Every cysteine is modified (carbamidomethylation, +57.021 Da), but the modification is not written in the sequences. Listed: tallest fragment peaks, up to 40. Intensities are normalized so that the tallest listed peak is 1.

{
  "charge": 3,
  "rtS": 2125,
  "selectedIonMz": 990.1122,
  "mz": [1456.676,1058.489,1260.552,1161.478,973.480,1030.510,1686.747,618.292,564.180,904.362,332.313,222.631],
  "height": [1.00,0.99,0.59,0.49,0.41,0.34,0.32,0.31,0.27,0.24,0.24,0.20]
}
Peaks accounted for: 1456.676 y14, 1058.489 b9, 1260.552 y12, 1161.478 y11, 1686.747 y16, 618.292 y6, 904.362 y9
Rank 1: FPDREENAVHSTEPVVQENGDEAGEGR
Probability correct: 90%
Theoretical neutral mass: 2967.3231 Da
Explained intensity: 73%
Backbone bonds with an ion: 7 of 26
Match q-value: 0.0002
Precursor neutral mass: 2967.315 Da

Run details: The sample material stems from Homo sapiens. The enzyme used for digestion was trypsin. Analysis was carried out on Orbitrap Fusion Lumos.